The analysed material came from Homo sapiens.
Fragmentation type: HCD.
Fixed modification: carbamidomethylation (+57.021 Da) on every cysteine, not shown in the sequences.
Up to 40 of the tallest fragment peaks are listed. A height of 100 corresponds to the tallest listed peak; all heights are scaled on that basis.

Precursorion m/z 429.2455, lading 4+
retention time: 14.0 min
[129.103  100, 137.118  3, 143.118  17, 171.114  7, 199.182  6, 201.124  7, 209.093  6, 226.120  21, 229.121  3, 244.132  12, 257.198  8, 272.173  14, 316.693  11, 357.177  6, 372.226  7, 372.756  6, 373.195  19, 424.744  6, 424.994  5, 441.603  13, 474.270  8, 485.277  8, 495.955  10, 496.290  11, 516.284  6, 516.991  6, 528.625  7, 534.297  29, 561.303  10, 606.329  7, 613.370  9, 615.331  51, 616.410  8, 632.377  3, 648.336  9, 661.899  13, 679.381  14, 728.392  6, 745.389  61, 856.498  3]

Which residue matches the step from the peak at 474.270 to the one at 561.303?
A gap of 87.033 fits serine (S), residue mass 87.032.

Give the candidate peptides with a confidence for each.
IDKKPTSAKPSSTTPR [firm]

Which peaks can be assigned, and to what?
745.39 is y(7); 615.33 is y(12)^2; 534.30 is y(15)^3; 373.20 is y(7)^2; 679.38 is y(13)^2; 272.17 is y(2); 244.13 is int(DK); 496.29 is y(14)^3 isotope; 561.30 is y(5); 495.96 is y(14)^3; 648.34 is y(6); 485.28 is int(PTSAK); 474.27 is y(4); 257.20 is int(KK); 606.33 is y(12)-H2O^2; 372.23 is int(DKK); 201.12 is a(2); 516.28 is y(10)^2; 424.74 is prec-H2O^4; 357.18 is int(PTSA); 424.99 is prec-H2O^4 isotope; 229.12 is b(2)

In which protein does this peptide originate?
Microtubule-associated protein 4 (MAP4, P27816), residues 904 to 919.

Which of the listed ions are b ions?
b2.

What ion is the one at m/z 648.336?
Peak m/z 648.336 -> y(6): the last 6 residues (SSTTPR), charge 1+.